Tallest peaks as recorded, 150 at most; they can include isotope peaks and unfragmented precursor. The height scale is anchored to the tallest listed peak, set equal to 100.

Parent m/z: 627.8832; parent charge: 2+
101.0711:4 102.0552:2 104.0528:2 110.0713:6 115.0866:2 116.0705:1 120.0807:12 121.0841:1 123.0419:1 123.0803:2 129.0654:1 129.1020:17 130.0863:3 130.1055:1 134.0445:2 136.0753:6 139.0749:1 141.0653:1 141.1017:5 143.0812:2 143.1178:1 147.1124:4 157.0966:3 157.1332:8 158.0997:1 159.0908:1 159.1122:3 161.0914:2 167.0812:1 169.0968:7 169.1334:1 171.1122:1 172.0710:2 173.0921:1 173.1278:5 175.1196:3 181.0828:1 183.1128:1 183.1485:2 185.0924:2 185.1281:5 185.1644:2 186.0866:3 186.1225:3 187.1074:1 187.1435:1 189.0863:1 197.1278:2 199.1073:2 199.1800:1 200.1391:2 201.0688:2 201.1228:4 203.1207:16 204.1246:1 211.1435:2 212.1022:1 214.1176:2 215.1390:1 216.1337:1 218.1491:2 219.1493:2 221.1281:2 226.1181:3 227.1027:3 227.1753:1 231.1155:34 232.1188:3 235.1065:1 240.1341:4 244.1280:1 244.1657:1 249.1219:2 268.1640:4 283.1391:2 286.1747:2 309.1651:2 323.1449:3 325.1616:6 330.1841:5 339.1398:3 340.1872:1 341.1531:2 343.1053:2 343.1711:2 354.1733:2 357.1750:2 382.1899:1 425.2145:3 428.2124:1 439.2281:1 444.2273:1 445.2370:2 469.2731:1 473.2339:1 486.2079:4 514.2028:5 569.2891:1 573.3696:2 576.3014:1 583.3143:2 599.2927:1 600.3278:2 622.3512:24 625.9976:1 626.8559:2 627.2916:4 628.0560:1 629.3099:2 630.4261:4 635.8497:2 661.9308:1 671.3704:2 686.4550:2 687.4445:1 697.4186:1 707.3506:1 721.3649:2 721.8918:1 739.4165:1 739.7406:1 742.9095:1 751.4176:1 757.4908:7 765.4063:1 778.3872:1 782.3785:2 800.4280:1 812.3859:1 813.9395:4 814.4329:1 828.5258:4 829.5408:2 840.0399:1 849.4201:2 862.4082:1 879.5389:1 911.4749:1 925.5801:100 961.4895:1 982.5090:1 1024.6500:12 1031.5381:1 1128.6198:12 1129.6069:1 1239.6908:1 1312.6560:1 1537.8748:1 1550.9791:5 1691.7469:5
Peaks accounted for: {"175.1196": "y1 +R", "573.3696": "y4 +K(lac)VV", "686.4550": "y5 +L", "757.4908": "y6 +A", "828.5258": "y7 +A", "925.5801": "y8 +P", "1024.6500": "y9 +V", "231.1155": "b2 +MV", "330.1841": "b3 +V", "203.1207": "a2", "240.1341": "int(PAA)", "268.1640": "int(VPA)", "104.0528": "immonium M", "204.1246": "a2 13C", "232.1188": "b2 13C"}
Putative IDs:
#1 MVVPAALK(lac)VVR | 75%
Observed mass: 1253.752 Da

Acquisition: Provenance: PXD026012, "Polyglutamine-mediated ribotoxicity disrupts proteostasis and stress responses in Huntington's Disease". The study's record names Homo sapiens and Mus musculus. Sample conditions: method: HCD, Orbitrap MS/MS peak list (MaxQuant). The proteins underwent trypsin digestion. Processing: isotope clusters collapsed and converted to charge 1; other peaks left as measured.